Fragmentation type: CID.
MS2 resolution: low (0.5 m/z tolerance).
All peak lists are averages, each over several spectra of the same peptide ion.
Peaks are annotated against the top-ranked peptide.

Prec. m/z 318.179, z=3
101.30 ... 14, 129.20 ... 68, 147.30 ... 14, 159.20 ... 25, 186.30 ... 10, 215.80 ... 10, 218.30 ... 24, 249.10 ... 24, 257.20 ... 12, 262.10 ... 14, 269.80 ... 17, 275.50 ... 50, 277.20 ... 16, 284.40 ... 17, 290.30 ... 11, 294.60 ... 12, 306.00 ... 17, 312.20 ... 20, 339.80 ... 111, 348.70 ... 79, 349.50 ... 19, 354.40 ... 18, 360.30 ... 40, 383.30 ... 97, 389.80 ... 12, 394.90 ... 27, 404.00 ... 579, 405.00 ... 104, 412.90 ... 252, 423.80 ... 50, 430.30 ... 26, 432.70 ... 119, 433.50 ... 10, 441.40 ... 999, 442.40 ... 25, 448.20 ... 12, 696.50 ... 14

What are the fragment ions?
[(159.20, "y3++"), (218.30, "y2"), (339.80, "y6-H2O++"), (348.70, "y6++"), (394.90, "b8-H2O++"), (404.00, "b8++"), (412.90, "y7++"), (430.30, "y4"), (432.70, "y8-H2O++ or y8-NH3++"), (441.40, "y8++")]

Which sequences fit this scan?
{"AGQEHLVAK": 0.99}

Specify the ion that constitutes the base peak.
The peak at m/z 441.40 is the ion y8++, which here means the last 8 residues (GQEHLVAK), charge 2+.